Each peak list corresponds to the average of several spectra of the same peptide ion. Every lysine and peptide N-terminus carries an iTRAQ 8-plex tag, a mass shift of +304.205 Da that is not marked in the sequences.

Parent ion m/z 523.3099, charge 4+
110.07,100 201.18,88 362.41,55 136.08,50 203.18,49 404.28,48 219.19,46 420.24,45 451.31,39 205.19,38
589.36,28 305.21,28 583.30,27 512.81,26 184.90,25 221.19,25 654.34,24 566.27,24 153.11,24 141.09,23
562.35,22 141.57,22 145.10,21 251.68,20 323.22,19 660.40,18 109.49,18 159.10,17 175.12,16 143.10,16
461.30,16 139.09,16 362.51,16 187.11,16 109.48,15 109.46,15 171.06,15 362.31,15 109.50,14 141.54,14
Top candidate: VGQAVDVVGQ[+0.9840]AGRPK
P(correct): 90%
Alternatives: none found
Mods: deamidation on Q10; Formula: C77[13C]14H156N26[15N]2O27; Matched intensity: 14%; Cleavages seen: 4 of 14
Interpreted peaks: intact tag = 305.21, b1 = 404.28, y1 = 451.31, b2 = 461.30, b3 = 589.36

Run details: Sampled organism(s): Arabidopsis thaliana. The fragmentation method was HCD.